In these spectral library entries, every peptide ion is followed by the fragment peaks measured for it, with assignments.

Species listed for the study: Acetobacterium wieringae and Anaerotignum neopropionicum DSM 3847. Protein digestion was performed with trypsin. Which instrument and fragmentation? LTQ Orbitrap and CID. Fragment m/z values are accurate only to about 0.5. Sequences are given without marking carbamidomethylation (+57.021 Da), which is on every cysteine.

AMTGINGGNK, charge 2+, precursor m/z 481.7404
[174.99,23] <a2>
[202.96,31] <b2>
[304.09,28] <b3>
[371.72,40] <y8-H2O^2+>
[375.21,21] <y4>
[380.79,73] <y8^2+>
[446.05,16]
[450.12,11]
[454.86,18]
[455.97,24]
[464.15,71]
[465.46,12]
[469.88,15]
[472.77,1000] <prec-H2O^2+>
[474.19,15] <b5>
[489.43,15]
[550.87,11]
[588.23,12] <b6>
[602.17,25] <y6>
[659.36,65] <y7>
[760.41,218] <y8>
Confidence: 99%

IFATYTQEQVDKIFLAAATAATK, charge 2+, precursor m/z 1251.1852
[491.47,237]
[562.15,220] <y6>
[633.23,364] <y7>
[704.44,382] <y8>
[789.10,231]
[817.65,302] <y9>
[926.82,226]
[936.78,390]
[946.74,221]
[954.06,292]
[964.44,799] <y10>
[1006.09,269] <b18^2+>
[1035.77,256]
[1064.22,235] <b9-H2O>
[1076.77,346]
[1077.72,627] <y11>
[1082.48,219] <b9>
[1083.57,245]
[1085.52,300] <y20^2+>
[1181.37,291] <b10>
[1205.65,1000] <y12>
[1233.42,725]
[1242.01,211] <prec-H2O^2+>
[1296.37,260] <b11>
[1320.62,564] <y13>
[1321.74,358] <y13 isotope>
[1419.69,359] <y14>
[1420.76,226] <y14 isotope>
[1529.93,277]
[1537.68,593] <b13>
[1538.66,214] <b13 isotope>
[1547.60,804] <y15>
[1658.94,260]
[1684.86,300] <b14>
[1798.84,388]
[1868.75,428] <b16>
[1869.93,438] <b16 isotope>
[1905.84,477] <y18>
[1907.04,306] <y18 isotope>
[1939.88,291] <b17>
Confidence: 90%

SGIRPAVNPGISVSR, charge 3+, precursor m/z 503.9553
[187.10,195]
[191.14,134]
[214.94,153]
[261.11,634]
[262.20,149]
[358.35,845] <y7^2+>
[361.19,161] <y3>
[389.78,191]
[398.33,493] <b8^2+>
[424.32,146]
[446.35,173]
[448.40,774] <y4>
[462.68,133]
[466.80,160]
[468.08,177]
[475.36,479] <b10^2+ or y14^3+>
[477.04,207]
[485.34,335]
[492.39,163]
[494.27,382]
[495.05,1000]
[517.15,144]
[523.17,214]
[531.99,830] <b11^2+>
[561.26,250] <y5>
[575.29,193] <b12^2+>
[607.33,234]
[616.27,205]
[618.30,137] <y6>
[625.07,152] <b13^2+>
[636.55,297]
[645.37,355]
[680.76,190]
[681.54,148]
[690.68,140]
[715.52,433] <y7>
[758.62,196]
[759.39,411]
[792.16,653]
[795.45,609] <b8>
Confidence: 99%